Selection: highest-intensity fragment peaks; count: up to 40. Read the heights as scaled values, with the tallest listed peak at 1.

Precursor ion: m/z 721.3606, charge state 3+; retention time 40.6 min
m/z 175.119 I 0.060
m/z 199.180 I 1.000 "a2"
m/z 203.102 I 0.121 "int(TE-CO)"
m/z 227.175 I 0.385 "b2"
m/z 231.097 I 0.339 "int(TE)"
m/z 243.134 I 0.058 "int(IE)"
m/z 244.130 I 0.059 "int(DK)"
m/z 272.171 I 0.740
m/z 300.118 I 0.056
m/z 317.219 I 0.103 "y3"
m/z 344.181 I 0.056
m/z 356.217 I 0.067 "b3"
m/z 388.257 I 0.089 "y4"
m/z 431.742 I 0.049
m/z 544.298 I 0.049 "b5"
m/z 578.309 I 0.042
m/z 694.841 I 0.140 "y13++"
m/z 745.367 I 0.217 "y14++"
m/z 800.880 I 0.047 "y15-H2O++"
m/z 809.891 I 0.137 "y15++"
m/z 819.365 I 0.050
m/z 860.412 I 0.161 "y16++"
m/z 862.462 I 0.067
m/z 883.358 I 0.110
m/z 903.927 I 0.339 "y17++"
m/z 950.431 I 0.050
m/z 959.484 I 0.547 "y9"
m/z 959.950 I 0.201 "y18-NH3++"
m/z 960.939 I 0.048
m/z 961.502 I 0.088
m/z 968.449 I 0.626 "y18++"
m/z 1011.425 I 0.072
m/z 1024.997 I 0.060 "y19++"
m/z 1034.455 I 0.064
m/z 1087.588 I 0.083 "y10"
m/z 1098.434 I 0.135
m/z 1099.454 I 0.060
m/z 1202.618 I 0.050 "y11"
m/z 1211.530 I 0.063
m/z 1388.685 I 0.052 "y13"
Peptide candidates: {"LIESTETGEDKPC(cam)SNIAGIK": "99%"}
Chemical formula: C90H152N24O35S
Monoisotopic mass: 2161.0573 Da
Precursor mass error: +1.3 ppm
Bond coverage: 12 of 19
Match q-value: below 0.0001
Source protein: KIF-binding protein (A0A7M7R0E5)
Residues whose order the peaks leave open: G8-E9, P12-I16, G18-K20

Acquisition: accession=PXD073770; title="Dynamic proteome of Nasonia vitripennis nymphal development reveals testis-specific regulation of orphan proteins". Sample: Nasonia vitripennis. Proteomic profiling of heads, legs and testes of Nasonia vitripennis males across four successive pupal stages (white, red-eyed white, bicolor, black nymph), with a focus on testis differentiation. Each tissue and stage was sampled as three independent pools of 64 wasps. Digest: trypsin. These spectra were measured on Q Exactive HF.